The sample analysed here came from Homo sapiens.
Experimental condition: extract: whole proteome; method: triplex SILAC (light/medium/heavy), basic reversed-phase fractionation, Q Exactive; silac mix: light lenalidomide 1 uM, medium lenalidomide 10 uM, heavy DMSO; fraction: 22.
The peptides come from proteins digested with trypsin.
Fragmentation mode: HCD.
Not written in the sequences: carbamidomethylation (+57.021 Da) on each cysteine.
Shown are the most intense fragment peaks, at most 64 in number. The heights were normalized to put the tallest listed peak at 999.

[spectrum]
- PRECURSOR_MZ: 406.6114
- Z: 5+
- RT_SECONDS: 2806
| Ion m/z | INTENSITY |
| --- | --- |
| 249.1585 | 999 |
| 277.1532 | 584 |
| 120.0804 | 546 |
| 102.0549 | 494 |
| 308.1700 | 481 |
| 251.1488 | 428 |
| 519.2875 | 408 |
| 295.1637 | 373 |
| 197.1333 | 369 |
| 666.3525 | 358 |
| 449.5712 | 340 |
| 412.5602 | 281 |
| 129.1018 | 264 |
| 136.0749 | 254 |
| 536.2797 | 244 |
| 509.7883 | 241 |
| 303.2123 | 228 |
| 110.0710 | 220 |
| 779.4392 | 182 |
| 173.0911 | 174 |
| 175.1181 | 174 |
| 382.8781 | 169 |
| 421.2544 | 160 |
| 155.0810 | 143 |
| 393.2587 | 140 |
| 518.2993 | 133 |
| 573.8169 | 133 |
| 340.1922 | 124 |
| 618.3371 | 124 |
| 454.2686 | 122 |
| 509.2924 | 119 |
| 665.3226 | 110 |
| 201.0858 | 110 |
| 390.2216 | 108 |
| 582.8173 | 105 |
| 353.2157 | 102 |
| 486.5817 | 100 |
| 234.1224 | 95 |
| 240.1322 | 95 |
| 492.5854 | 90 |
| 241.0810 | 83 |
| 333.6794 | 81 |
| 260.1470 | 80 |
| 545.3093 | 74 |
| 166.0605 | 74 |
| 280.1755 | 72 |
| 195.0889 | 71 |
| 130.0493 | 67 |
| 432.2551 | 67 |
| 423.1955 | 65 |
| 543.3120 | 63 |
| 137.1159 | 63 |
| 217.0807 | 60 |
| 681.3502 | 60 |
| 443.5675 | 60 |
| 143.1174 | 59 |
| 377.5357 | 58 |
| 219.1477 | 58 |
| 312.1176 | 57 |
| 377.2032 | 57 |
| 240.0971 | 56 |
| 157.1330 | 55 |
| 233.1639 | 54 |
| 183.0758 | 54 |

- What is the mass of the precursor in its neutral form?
  The neutral mass is 2028.021 Da, from (m/z − 1.00728) × 5.

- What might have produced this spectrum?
  LHGLDEEAEQKLFSEKR (99%)

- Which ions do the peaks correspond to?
  imm(E) 102.0549
imm(H) 110.0710
imm(F) 120.0804
int. EA-CO 173.0911
y1 175.1181
int. EA-H2O 183.0758
int. EA 201.0858
int. SE 217.0807
b2 251.1488
y4 2+ 260.1470
a3 280.1755
y2 303.2123
b3 308.1700
y5 2+ 333.6794
y6 2+ 390.2216
a4 393.2587
y10 3+ 412.5602
b4 421.2544
int. HGLD 423.1955
y3 432.2551
y7 2+ 454.2686
y8-H2O 2+ 509.2924
y8-NH3 2+ 509.7883
y8 2+ 518.2993
y4 519.2875
b5 536.2797
y9-H2O 2+ 573.8169
y9 2+ 582.8173
y10 2+ 618.3371
b6 665.3226
y5 666.3525
y6 779.4392